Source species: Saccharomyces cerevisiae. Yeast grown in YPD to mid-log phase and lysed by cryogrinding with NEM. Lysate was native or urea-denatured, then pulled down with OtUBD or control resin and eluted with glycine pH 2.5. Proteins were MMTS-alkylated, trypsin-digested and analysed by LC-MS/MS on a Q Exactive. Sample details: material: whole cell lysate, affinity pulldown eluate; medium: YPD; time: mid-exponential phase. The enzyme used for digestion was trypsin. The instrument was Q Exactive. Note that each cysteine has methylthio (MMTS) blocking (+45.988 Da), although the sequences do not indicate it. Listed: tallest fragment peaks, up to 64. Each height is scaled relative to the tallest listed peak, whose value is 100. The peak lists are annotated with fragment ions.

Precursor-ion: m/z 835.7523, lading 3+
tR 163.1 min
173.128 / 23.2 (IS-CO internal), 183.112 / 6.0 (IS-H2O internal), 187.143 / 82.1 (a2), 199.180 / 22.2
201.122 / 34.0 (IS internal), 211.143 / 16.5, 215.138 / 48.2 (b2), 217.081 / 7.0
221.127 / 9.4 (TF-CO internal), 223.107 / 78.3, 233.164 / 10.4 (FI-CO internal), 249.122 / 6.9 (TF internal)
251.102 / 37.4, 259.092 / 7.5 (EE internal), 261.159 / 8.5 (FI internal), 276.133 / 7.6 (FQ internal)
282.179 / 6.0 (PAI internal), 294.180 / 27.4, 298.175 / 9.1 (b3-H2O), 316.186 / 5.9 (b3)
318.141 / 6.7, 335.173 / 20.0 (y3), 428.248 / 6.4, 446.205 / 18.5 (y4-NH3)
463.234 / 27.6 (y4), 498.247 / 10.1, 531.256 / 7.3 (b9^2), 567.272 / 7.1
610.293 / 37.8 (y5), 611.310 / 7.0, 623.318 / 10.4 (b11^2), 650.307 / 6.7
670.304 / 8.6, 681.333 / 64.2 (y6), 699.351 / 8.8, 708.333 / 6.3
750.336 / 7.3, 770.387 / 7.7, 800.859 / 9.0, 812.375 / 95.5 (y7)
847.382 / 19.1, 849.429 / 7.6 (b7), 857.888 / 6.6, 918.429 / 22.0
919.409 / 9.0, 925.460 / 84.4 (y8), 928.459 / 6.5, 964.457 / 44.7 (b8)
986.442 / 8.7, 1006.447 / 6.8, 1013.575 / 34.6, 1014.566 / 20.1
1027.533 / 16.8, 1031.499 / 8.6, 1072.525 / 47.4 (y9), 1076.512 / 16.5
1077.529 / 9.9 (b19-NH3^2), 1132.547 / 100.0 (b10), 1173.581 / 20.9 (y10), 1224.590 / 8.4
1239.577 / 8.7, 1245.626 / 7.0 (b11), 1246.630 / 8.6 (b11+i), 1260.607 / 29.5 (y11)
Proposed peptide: TITFKEEDPAISTFIMAFQGMK [very strong, 99%]
Formula: C114H177N25O34S2
Source protein: Ceramide-binding protein SVF1 (SVF1, Q05515)
Residues: 250-271
Neutral mass: 2504.235 Da